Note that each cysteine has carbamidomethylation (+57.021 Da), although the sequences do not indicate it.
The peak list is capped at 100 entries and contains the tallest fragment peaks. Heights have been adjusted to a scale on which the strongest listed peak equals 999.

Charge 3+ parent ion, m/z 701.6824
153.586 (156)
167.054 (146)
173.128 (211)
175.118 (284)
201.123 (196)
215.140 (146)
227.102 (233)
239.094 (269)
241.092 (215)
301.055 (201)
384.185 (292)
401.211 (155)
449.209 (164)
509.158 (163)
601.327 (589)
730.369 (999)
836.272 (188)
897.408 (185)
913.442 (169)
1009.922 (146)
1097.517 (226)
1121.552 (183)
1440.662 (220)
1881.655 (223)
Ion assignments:
y1 +R 175.118
y3 +PE 401.211
y5 +SL 601.327
y6 +E 730.369
b2 +IS 201.123
b10 1097.517
y3-NH3 384.185
a2 173.128
PE internal 227.102
Possible peptides:
#1 ISPEVHGVYDYIESLPER [90%]
Molecular formula: C95H143N23O31
Monoisotopic mass: 2102.0320 Da
Precursor error: -3.2 ppm
Matched intensity: 53%
Bond coverage: 6 of 17
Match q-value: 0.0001
Source protein: Uncharacterized protein (NITMOv2_3298, A0A0K2GFG2)
Taxon: Nitrospira moscoviensis
Observed mass: 2102.025 Da
Residues whose order the peaks leave open: I1-S2, P3-D10, Y11-I12, S14-L15, P16-E17

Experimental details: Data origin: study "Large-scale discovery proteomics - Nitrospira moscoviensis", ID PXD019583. Sample from Nitrospira moscoviensis. Experimental condition: run type: fraction series; strain: M-1; genome: NZ_CP011801.1; material: cells; medium: NOB mineral salts medium with nitrite; setting: membrane bioreactor, steady state; extract: soluble protein fraction, high pH reversed-phase fractionated; fraction: high pH fraction 4. Digestion enzyme: trypsin. Measurements were performed with Q Exactive as the instrument.